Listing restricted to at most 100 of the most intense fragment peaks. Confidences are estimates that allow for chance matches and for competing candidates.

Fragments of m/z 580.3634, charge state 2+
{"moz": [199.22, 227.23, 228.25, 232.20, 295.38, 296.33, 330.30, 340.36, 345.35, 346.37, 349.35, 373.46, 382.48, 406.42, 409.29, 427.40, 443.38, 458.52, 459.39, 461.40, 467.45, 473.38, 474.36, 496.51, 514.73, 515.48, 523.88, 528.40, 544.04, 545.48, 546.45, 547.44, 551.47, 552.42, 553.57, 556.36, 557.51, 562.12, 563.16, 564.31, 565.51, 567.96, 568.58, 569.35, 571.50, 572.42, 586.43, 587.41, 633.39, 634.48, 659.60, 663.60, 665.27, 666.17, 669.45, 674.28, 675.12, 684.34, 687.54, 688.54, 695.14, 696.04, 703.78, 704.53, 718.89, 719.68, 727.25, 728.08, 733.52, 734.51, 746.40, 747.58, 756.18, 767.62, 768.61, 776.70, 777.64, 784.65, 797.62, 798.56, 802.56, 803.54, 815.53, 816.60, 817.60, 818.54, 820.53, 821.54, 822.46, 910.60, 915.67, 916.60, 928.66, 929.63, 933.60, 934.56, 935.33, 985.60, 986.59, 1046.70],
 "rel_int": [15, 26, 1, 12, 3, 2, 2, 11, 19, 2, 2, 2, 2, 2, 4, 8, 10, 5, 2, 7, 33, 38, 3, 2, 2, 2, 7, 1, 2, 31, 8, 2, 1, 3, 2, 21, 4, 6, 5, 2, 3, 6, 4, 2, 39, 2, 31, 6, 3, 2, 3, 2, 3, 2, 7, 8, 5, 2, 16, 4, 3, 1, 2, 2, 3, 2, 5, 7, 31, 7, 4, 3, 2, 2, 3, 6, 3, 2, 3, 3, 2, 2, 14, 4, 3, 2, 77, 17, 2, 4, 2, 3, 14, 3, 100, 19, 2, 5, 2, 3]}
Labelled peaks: 933.60 [y8] | 820.53 [y7] | 571.50 [precursor-H2O^2] | 473.38 [y4] | 467.45 [y8^2] | 733.52 [y6] | 586.43 [y5] | 227.23 [b2] | 556.36 [b5-H2O] | 345.35 [y3] | 934.56 [y8 13C] | 821.54 [y7 13C] | 687.54 [b6] | 199.22 [a2] | 928.66 [b8] | 815.53 [b7] | 232.20 [y2] | 340.36 [b3] | 427.40 [b4] | 523.88 [y9^2] | 669.45 [b6-H2O] | 734.51 [y6 13C] | 587.41 [y5 13C] | 985.60 [b9] | 409.29 [b4-H2O] | 816.60 [b7 13C] | 557.51 [b5-H2O 13C] | 688.54 [b6 13C] | 910.60 [b8-H2O] | 929.63 [b8 13C] | 797.62 [b7-H2O] | 1046.70 [y9] | 916.60 [y8-NH3] | 474.36 [y4 13C] | 915.67 [y8-H2O] | 986.59 [b9 13C] | 802.56 [y7-H2O]
Shortlist:
1) ILLSFLQLGR: 99%
Modifications: none
Elemental formula: C55H94N14O13
Theoretical neutral mass: 1158.7125 Da
Precursor mass error: -0.2 ppm
Cleavages seen: 9 of 9
Precursor neutral mass: 1158.712 Da
Order taken from the database: none

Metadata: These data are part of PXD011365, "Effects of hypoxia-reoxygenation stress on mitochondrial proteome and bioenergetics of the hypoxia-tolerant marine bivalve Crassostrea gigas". The sample was obtained from Magallana gigas. Experimental condition: material: gill mitochondria; extract: phosphoprotein-enriched mitochondrial proteins. The protein sample was treated with trypsin for digestion. The fragment scans are low resolution (about ±0.5 m/z).